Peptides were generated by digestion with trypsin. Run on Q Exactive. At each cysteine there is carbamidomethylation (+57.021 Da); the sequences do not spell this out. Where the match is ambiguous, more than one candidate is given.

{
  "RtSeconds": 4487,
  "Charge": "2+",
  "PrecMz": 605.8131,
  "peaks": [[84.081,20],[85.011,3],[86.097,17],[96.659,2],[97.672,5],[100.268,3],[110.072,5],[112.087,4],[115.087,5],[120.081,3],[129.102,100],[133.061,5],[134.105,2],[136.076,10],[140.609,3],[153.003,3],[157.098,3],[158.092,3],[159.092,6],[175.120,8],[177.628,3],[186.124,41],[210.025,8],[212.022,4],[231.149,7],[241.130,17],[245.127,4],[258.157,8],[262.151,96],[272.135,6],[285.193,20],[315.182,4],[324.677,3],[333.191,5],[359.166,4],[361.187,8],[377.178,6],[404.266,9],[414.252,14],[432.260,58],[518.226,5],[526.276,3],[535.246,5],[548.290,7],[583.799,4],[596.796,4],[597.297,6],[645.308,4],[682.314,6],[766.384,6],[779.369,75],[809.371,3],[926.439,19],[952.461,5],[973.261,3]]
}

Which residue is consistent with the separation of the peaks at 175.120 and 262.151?
The spacing of 87.031 matches serine (S), whose residue mass is 87.032.

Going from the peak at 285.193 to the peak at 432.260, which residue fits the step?
The separation is 147.067, consistent with phenylalanine (F) at residue mass 147.068.

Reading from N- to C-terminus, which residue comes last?
R = arginine.

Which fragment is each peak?
K-NH3 immonium = 84.081, R-NH3 immonium = 112.087, F immonium = 120.081, a2 = 129.102, b2 = 157.098, y1-NH3 = 158.092, y1 = 175.120, internal GK = 186.124, y2-NH3 = 245.127, y2 = 262.151, b3 = 285.193, internal GKF = 333.191, y3-H2O = 359.166, y3 = 377.178, a4 = 404.266, b4-H2O = 414.252, b4 = 432.260, y5-NH3 = 518.226, y5 = 535.246, precursor-NH3²⁺ = 597.297, y6 = 682.314, y7 = 779.369, y8 = 926.439

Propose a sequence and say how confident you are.
#1 VGKFPFSAN(+0.98)SR [99%]

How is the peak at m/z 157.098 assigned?
That's b2 at m/z 157.098, in other words the first 2 residues (VG), charge 1+.

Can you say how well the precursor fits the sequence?
Error -2.1 ppm vs. calculated m/z 605.8144.